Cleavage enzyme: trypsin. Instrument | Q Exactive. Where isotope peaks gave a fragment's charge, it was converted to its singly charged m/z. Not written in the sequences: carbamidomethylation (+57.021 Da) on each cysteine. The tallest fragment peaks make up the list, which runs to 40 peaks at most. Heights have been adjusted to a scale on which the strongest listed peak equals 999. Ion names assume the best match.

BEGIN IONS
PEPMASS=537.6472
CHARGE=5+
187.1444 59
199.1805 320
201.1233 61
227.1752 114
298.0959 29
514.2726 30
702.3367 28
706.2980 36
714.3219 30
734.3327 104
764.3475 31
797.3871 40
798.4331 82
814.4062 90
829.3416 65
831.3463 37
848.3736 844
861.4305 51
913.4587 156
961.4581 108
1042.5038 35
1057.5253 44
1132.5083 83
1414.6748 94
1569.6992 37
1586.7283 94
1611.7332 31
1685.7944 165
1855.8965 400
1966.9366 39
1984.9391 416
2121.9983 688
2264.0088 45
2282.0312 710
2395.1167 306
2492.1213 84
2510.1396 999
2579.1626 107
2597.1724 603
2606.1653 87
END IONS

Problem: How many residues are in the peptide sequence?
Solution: It contains 23 residues.

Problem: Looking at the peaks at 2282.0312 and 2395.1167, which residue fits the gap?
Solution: The gap equals 113.0855 and corresponds to leucine or isoleucine (L/I), which has a residue mass of 113.0841.

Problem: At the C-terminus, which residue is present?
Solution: Arginine (R).

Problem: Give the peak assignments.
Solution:
298.0959,internal-CH
514.2726,y4
798.4331,y6
913.4587,y7
1042.5038,y8
1132.5083,y19-H2O^2
1414.6748,y11
1569.6992,y13-NH3
1586.7283,y13
1685.7944,y14
1855.8965,y16
1966.9366,y17-H2O
1984.9391,y17
2121.9983,y18
2264.0088,y19-H2O
2282.0312,y19
2395.1167,y20
2579.1626,y22-H2O
2597.1724,y22

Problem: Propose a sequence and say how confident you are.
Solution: SSDLCHEGIVGDRSEEN[+0.9840]RQPQNR
Probability: 95%

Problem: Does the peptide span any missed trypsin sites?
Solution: 2, C-terminal to R13 and R18.

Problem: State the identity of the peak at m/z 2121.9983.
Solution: At m/z 2121.9983: y18, corresponding to the last 18 residues (HEGIVGDRSEENRQPQNR), charge 1+.